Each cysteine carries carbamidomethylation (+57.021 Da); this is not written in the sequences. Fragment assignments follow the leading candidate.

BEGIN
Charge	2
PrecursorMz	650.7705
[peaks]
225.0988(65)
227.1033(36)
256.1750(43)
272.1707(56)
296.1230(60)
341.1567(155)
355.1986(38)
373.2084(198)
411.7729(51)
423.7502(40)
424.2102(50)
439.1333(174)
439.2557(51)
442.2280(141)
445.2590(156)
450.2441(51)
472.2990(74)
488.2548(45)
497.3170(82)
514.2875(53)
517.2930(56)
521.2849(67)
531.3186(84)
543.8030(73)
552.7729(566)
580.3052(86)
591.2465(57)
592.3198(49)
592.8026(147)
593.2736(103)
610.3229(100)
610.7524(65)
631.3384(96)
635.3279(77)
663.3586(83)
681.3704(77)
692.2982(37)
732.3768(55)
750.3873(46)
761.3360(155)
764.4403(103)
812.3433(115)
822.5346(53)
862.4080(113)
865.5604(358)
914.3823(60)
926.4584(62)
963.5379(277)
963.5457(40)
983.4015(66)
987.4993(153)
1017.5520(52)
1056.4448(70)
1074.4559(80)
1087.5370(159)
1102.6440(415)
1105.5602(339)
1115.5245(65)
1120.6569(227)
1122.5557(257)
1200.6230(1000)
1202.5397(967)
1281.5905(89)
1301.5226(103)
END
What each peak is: y3 +PEK (373.2084); y7 (862.4080); b3 +DRS(+79.97) (439.1333); b6 +PPK (761.3360); y3-18 (355.1986); y4-98 (442.2280); y7-98 (764.4403); y9-98 (1087.5370); b3-98 (341.1567); b6-98 (663.3586); b9-98 (1056.4448)
Suggested sequence: DRS(+79.97)PPKS(+79.97)PEK
How sure: near certain, 99%
Competing matches: nothing close
Calculated mass: 1299.5261 Da
Source protein: Serine/arginine repetitive matrix protein 2 (SRRM2, Q9UQ35)
Location: 402-411
Species: Homo sapiens
Precursor neutral mass: 1299.526 Da

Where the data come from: Taxon: Homo sapiens. The enzyme used for digestion was trypsin. Acquired on Q Exactive HF-X. Fragment m/z values are singly charged equivalents where a charge could be assigned, and as recorded otherwise.